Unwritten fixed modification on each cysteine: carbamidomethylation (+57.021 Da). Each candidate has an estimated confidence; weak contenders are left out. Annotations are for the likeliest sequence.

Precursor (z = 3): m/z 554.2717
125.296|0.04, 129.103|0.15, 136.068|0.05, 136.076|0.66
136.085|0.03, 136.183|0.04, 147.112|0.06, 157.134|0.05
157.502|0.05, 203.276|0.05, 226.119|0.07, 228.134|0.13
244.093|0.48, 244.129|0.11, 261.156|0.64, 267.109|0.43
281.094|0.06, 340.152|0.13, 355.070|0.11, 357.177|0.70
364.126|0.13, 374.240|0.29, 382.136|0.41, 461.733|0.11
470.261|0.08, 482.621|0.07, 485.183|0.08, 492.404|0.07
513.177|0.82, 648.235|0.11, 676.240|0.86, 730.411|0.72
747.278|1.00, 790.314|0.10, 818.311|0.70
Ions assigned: 147.112 is y_1 +K; 261.156 is y_2 +N; 374.240 is y_3 +I; 730.411 is y_6 +NEL; 267.109 is b_2 +HE; 382.136 is b_3 +D; 513.177 is b_4 +M; 676.240 is b_5 +Y; 747.278 is b_6 +A; 818.311 is b_7 +A; 129.103 is y_1-18; 244.129 is y_2-17; 364.126 is b_3-18; 485.183 is a_4; 790.314 is a_7; 228.134 is int(IN); 244.093 is int(NE); 357.177 is int(INE); 470.261 is int(INEL); 136.076 is Imm-Y
Best candidate: HEDMYAAINELINK
Confidence: 99%
Molecular formula: C72H113N19O24S
Calculated monoisotopic mass: 1659.7927 Da
Intensity explained: 89%
Backbone bonds with an ion: 10 of 13
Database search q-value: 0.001
Neutral mass: 1659.793 Da

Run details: Digestion of the proteins employed trypsin.